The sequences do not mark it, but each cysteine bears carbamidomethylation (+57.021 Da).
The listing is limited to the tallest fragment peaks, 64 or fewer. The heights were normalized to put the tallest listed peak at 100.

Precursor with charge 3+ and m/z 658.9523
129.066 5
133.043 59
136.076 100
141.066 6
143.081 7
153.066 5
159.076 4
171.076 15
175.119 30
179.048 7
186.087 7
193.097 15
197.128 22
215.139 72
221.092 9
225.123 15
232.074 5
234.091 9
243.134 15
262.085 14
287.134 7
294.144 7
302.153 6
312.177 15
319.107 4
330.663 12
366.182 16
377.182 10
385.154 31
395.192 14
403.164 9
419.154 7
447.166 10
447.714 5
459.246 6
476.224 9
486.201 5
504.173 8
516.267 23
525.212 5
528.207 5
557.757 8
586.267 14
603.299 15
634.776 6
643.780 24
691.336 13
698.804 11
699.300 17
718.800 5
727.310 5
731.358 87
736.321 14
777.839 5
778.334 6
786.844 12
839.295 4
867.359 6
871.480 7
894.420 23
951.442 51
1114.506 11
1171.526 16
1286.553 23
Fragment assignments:
175.119: y_1 +R
312.177: y_2 +H
459.246: y_3 +F
516.267: y_4 +G
603.299: y_5 +S
302.153: y_5^2+
330.663: y_6^2+ +G
731.358: y_7 +A
366.182: y_7^2+
894.420: y_8 +Y
447.714: y_8^2+
951.442: y_9 +G
476.224: y_9^2+
1114.506: y_10 +Y
557.757: y_10^2+
1171.526: y_11 +G
586.267: y_11^2+
1286.553: y_12 +N(deam)
643.780: y_12^2+
736.321: y_14^2+ +GQ
786.844: y_15^2+ +T
243.134: b_2 +EL
403.164: b_3 +C
634.776: y_12-18^2+
698.804: y_13-18^2+
699.300: y_13-17^2+
727.310: y_14-18^2+
777.839: y_15-18^2+
778.334: y_15-17^2+
225.123: b_2-18
385.154: b_3-18
486.201: b_4-18
215.139: a_2
129.066: internal AG
141.066: internal TG-18
159.076: internal TG
186.087: internal GQ
193.097: internal GY-28
221.092: internal GY
234.091: internal CT-28
262.085: internal CT
287.134: internal TGQ
319.107: internal CTG
447.166: internal CTGQ
133.043: Imm-C(cam)
136.076: Imm-Y
Peptide candidates: {"ELCTGQN(deam)GYGYAGSGFHR": "99%"}
Modifications: deamidation on N7 | Elemental formula: C84H119N25O29S | Theoretical neutral mass: 1973.8326 Da | Bonds covered: 15 of 17 | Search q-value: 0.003 | Residues the ladder does not order: E1-L2, G5-Q6

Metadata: Organism: Phaffia rhodozyma. Recorded for this sample: strain: CBS 6938; material: cells; time: 12 h culture; extract: K-ε-GG ubiquitin remnant peptide enrichment. Protease: trypsin. Acquisition: HCD on Q Exactive HF-X.